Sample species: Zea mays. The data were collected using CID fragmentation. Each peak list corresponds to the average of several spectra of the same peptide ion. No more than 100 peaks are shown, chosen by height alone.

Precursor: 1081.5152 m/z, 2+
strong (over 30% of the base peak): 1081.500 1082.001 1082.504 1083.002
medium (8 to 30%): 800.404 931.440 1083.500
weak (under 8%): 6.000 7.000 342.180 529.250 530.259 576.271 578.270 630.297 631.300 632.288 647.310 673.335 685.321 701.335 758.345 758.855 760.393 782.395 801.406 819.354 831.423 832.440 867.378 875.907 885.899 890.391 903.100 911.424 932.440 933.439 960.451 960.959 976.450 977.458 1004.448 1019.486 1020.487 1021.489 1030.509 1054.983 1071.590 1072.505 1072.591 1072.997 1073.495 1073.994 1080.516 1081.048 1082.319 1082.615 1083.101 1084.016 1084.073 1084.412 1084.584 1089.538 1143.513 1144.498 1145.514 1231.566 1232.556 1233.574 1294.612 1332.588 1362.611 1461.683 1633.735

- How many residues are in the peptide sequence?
  20 amino acid residues.

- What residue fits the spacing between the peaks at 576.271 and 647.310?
  Difference 71.039, in line with alanine (A) (residue mass 71.037).

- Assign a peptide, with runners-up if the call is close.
  LMFHTAVMPDGMALAYAVSH
Match confidence: confident
Also possible: n/a

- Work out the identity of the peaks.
  342.180  y3
529.250  b4
530.259  b4 13C
576.271  y5
630.297  b5
647.310  y6
673.335  a6
701.335  b6
758.345  b14++
758.855  b14++ 13C
760.393  y7
782.395  b7-H2O
800.404  b7
801.406  b7 13C
831.423  y8
832.440  y8 13C
885.899  y17++
931.440  b8
932.440  b8 13C
933.439  b8 13C2
960.451  b18++
960.959  b18++ 13C
1019.486  y10
1020.487  y10 13C
1021.489  y10 13C2
1072.505  parent-H2O++
1072.997  parent-NH3++
1073.495  parent-NH3++ 13C
1073.994  parent-NH3++ 13C2
1081.500  parent++
1082.001  parent++ 13C
1082.504  parent++ 13C2
1083.002  parent++ 13C3
1143.513  b10
1144.498  b10 13C
1145.514  b10 13C2
1231.566  y12
1232.556  y12 13C
1233.574  y12 13C2
1362.611  y13
1461.683  y14
1633.735  y16

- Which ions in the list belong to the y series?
  y3, y5, y6, y7, y8, y10, y12, y13, y14, y16 and y17.

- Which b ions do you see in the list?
  b4, b5, b6, b7, b8, b10, b14 and b18.

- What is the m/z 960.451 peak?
  Assignment for m/z 960.451: b18++, i.e. the first 18 residues (LMFHTAVMPDGMALAYAV), charge 2+.